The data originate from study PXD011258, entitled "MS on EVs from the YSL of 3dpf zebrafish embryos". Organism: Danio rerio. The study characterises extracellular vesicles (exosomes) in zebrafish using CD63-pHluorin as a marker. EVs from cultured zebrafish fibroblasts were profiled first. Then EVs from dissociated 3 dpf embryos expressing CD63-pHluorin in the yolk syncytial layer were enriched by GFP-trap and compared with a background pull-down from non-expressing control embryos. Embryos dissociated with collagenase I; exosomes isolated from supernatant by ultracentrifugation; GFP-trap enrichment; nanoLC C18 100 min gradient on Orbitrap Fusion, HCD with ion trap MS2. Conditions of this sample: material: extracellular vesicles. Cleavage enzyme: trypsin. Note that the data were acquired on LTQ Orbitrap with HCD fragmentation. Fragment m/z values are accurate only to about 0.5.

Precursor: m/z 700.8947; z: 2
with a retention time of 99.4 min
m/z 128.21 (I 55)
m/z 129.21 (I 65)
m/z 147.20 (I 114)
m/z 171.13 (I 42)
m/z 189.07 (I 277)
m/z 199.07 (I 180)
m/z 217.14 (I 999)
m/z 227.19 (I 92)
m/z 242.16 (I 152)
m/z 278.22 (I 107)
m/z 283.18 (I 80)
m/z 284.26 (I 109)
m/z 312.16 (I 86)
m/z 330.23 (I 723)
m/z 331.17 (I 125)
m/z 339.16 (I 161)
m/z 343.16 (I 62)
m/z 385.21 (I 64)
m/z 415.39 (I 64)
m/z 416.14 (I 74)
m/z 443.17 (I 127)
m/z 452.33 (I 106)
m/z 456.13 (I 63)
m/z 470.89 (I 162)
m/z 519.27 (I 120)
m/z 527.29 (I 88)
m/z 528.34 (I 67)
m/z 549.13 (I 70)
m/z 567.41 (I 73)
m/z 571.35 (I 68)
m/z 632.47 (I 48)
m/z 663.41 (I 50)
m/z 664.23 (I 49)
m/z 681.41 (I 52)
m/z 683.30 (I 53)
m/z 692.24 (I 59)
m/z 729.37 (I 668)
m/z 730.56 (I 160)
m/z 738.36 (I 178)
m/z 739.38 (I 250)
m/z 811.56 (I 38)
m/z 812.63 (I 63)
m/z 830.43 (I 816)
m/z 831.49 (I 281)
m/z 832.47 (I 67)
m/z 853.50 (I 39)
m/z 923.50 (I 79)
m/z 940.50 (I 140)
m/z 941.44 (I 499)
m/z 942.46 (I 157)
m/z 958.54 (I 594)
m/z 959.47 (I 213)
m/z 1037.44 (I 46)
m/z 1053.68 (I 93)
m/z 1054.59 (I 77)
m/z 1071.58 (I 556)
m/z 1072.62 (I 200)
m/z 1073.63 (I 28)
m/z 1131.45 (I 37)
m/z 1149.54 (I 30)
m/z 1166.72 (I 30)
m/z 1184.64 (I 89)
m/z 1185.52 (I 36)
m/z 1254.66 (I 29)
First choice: SEILQTPIQLMK (50%); or SEILQTPLQLMK (50%)
The I/L forms fit the peaks equally well.
Fragment assignments (first sequence):
  217.14 b2
  830.43 y7
  330.23 b3
  729.37 y6
  958.54 y8
  1071.58 y9
  941.44 y8-17
  831.49 y7 13C
  189.07 a2
  959.47 y8 13C
  1072.62 y9 13C
  199.07 b2-18
  470.89 y8-18^2+
  730.56 y6 13C
  942.46 y8-17 13C
  940.50 y8-18
  443.17 b4
  519.27 y4
  147.20 y1
  278.22 y2
  1053.68 y9-18
  1184.64 y10
  527.29 y9-18^2+
  312.16 b3-18
  571.35 b5
  129.21 y1-18
  632.47 y5
  1185.52 y10 13C
  1166.72 y10-18
  1254.66 b11